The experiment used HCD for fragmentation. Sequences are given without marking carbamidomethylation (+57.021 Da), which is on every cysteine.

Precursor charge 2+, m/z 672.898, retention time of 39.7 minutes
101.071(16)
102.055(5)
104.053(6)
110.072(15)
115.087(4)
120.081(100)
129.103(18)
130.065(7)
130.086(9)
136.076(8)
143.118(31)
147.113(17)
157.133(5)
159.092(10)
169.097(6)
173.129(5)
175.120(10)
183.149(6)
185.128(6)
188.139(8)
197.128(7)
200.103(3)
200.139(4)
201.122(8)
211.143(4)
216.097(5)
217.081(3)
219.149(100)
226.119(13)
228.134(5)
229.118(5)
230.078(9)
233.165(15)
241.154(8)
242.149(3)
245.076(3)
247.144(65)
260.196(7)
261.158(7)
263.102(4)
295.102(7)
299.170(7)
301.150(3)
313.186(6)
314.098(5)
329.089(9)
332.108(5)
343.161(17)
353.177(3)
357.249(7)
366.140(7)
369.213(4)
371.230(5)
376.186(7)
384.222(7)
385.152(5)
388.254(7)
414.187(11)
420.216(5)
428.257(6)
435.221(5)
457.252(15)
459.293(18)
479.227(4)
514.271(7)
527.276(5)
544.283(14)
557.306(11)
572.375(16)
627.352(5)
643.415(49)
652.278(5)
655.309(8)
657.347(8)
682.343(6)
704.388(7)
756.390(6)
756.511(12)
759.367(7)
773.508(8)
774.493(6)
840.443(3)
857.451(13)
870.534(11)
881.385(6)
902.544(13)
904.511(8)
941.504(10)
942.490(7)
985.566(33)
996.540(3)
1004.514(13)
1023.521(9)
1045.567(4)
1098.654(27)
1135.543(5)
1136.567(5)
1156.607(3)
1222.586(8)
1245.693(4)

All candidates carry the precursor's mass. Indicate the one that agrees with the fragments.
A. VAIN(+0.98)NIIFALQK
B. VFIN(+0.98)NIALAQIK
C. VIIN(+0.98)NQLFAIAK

The peptide is VFIN(+0.98)NIALAQIK (B).

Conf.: 0.95
Peak labels: 101.071 (imm Q), 120.081 (imm F), 129.103 (y1-H2O), 130.086 (y1-NH3), 147.113 (y1), 157.133 (int IA-CO), 185.128 (int IA), 200.103 (int AQ), 200.139 (int NI-CO), 201.122 (int IN(+0.98)-CO), 219.149 (a2), 228.134 (int NI), 229.118 (int IN(+0.98)), 230.078 (int N(+0.98)N), 233.165 (int FI-CO), 242.149 (int QI), 247.144 (b2), 260.196 (y2), 261.158 (int FI), 299.170 (int NIA), 313.186 (int LAQ), 343.161 (int IN(+0.98)N), 371.230 (y3-NH3), 376.186 (int FIN(+0.98)), 384.222 (int ALAQ), 388.254 (y3), 457.252 (b4-H2O), 459.293 (y4), 572.375 (y5), 643.415 (y6), 756.390 (b7-NH3), 756.511 (y7), 870.534 (y8), 985.566 (y9), 1098.654 (y10)